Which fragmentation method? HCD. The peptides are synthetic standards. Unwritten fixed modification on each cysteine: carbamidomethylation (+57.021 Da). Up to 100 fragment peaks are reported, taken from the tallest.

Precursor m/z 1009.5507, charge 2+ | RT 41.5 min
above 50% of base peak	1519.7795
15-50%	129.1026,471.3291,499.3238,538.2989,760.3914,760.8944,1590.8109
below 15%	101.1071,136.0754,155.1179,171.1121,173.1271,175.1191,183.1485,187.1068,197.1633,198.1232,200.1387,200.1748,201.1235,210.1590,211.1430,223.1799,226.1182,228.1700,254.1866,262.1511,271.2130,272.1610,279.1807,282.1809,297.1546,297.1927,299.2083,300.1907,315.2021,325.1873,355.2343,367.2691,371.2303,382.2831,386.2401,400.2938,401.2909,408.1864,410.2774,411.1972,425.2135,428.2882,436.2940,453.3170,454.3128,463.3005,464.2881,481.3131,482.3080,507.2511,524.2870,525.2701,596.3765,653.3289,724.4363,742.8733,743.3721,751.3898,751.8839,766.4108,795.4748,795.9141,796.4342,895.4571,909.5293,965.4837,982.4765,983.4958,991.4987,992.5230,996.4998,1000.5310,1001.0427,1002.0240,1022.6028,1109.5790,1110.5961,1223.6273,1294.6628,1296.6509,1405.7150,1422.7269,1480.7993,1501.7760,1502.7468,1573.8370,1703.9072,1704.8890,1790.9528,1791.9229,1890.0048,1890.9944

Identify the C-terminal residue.
Residue: arginine (R).

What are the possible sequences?
1. KVSLAPQANLTELDIYSR 0.99

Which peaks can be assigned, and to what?
a1 = 101.1071, Imm-Y = 136.0754, SL-CO internal = 173.1271, y1 = 175.1191, VS internal = 187.1068, PQ-CO internal = 198.1232, a2 = 200.1748, SL internal = 201.1235, b2-H2O = 210.1590, b2-NH3 = 211.1430, PQ internal = 226.1182, b2 = 228.1700, y2 = 262.1511, SLA internal = 272.1610, LAP internal = 282.1809, APQ internal = 297.1546, b3-H2O = 297.1927, VSL internal = 300.1907, b3 = 315.2021, VSLA internal = 371.2303, a4 = 400.2938, y3-NH3 = 408.1864, b4-H2O = 410.2774, PQAN internal = 411.1972, y3 = 425.2135, b4 = 428.2882, a5 = 471.3291, b5-H2O = 481.3131, b5 = 499.3238, PQANL internal = 524.2870, y4 = 538.2989, b6 = 596.3765, y5 = 653.3289, b7 = 724.4363, y13-H2O^2 = 751.3898, y13-NH3^2 = 751.8839, y13^2 = 760.3914, y13^2 M+1 = 760.8944, y6 = 766.4108, b8 = 795.4748, y14^2 = 795.9141, y7 = 895.4571, b9 = 909.5293, y8 = 996.4998, precursor-H2O^2 = 1000.5310, precursor-NH3^2 = 1001.0427, b10 = 1022.6028, y9 = 1109.5790, y10 = 1223.6273, y11 = 1294.6628, y12-NH3 = 1405.7150, y12 = 1422.7269, b14 = 1480.7993, y13-H2O = 1501.7760, y13-NH3 = 1502.7468, y13 = 1519.7795, y14 = 1590.8109, y15 = 1703.9072, y16 = 1790.9528, y17 = 1890.0048, y17 M+1 = 1890.9944

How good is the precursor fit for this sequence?
Error +1.2 ppm vs. calculated m/z 1009.5495.